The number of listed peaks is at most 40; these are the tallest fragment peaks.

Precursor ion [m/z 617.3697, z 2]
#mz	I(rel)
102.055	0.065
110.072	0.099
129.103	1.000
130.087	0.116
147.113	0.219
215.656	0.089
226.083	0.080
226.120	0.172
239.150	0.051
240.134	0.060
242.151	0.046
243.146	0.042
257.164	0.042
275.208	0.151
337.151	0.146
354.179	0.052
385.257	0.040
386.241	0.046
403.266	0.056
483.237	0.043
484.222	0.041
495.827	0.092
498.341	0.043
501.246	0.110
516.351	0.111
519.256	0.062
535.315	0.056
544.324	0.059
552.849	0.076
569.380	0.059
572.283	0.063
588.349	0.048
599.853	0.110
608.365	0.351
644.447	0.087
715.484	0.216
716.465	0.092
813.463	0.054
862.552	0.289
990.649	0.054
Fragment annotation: {"147.11": "y1 +K", "275.21": "y2 +K", "403.27": "y3 +Q", "516.35": "y4 +L", "644.45": "y5 +K", "715.48": "y6 +A", "862.55": "y7 +F", "990.65": "y8 +K", "495.83": "y8^2", "552.85": "y9^2 +N", "519.26": "b4", "129.10": "y1-H2O", "130.09": "y1-NH3", "385.26": "y3-H2O", "386.24": "y3-NH3", "498.34": "y4-H2O", "226.08": "b2-H2O", "354.18": "b3-H2O", "501.25": "b4-H2O", "572.28": "b5-H2O", "813.46": "b7-H2O", "535.32": "b9-H2O^2", "102.06": "a1", "608.37": "precursor-H2O^2", "242.15": "internal LQ", "243.15": "internal NK"}
Top hit: ENKFAKLQKK (confidence 99%)
Calculated monoisotopic mass: 1232.7241 Da
Error: +0.6 ppm
From protein: Troponin I (HERILL_LOCUS13438, A0A7R8V3H8)
Location: 156-165

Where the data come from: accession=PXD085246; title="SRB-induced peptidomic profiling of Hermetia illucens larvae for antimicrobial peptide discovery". Species: Hermetia illucens. Conditions of this sample: material: whole larvae; time: fifth-instar larvae, 24 h after challenge; treatment: untreated control; extract: 8 M urea lysate, ultrafiltration filtrate (peptides). Note that the peptides were measured with no protease digestion. Spectra were acquired by HCD fragmentation; the instrument was Q Exactive HF-X.